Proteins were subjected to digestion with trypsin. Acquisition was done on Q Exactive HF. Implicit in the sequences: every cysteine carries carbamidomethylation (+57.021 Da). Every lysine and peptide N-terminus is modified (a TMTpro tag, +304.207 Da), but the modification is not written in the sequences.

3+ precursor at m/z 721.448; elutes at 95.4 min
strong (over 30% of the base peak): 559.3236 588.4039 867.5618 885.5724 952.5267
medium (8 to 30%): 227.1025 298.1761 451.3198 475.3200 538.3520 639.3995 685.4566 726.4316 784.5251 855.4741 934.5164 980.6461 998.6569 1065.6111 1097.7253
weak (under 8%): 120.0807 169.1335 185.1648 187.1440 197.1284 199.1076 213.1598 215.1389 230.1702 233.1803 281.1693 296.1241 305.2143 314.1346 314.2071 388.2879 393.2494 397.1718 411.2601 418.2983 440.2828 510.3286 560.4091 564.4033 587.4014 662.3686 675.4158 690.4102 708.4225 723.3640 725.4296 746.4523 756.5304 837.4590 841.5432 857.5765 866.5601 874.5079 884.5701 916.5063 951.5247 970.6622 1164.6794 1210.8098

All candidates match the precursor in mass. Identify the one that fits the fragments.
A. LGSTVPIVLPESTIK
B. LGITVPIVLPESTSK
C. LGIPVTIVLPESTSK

The answer is C. How many b and y ions does each candidate match? 4 for A, 15 for B and 17 for C.

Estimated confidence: very strong
Assigned peaks: 588.4039 b3, 952.5267 y6, 867.5618 b6-H2O, 885.5724 b6, 980.6461 b7-H2O, 784.5251 b5, 726.4316 y4, 538.3520 y2, 998.6569 b7, 451.3198 y1, 1097.7253 b8, 685.4566 b4, 639.3995 y3, 1065.6111 y7, 855.4741 y5, 227.1025 int. PE, 475.3200 b2, 298.1761 int. PVT, 934.5164 y6-H2O, 199.1076 int. PE-CO, 560.4091 a3, 1210.8098 b9, 418.2983 b1, 314.1346 int. PES, 197.1284 int. PV, 305.2143 tag ion, 169.1335 int. PV-CO, 756.5304 a5, 215.1389 int. TI, 187.1440 int. TI-CO, 708.4225 y4-H2O, 1164.6794 y8, 837.4590 y5-H2O, 185.1648 int. IV-CO, 411.2601 int. IPVT, 857.5765 a6, 296.1241 int. PES-H2O, 314.2071 int. VTI, 213.1598 int. IV, 970.6622 a7, 510.3286 int. PVTIV